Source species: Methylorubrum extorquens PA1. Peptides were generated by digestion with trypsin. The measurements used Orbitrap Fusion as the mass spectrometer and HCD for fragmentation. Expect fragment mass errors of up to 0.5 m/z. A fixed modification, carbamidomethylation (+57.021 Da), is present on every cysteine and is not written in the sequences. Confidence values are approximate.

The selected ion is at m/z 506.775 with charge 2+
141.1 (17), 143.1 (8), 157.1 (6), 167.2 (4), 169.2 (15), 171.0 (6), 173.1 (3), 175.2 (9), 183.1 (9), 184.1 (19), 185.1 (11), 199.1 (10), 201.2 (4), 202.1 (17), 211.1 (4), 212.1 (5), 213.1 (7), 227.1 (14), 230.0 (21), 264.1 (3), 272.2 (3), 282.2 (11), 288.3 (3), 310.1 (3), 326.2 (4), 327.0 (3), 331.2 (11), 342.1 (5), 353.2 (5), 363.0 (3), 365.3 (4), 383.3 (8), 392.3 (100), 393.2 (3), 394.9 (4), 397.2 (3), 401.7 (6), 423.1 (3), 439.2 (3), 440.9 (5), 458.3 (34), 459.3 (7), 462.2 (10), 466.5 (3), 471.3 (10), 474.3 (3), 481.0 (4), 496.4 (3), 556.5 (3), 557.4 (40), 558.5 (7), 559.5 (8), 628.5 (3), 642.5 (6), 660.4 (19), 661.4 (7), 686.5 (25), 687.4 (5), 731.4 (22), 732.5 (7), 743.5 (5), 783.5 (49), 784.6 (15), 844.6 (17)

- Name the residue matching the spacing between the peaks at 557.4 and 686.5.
  A gap of 129.1 fits glutamate (E), residue mass 129.0.

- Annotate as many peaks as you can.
  157.1 [y(1)-H2O], 175.2 [y(1)], 202.1 [a(2)], 212.1 [b(2)-H2O], 213.1 [b(2)-NH3], 230.0 [b(2) or y(4)²⁺], 288.3 [y(2)], 310.1 [b(3)-NH3], 392.3 [y(7)²⁺], 439.2 [b(4)-NH3], 458.3 [y(4)], 459.3 [y(4) 13C], 557.4 [y(5)], 558.5 [y(5) 13C], 686.5 [y(6)], 687.4 [y(6) 13C], 783.5 [y(7)], 784.6 [y(7) 13C]

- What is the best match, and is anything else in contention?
    NDPEVGLIR, probability 0.99

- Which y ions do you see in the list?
  y1, y2, y4, y5, y6 and y7.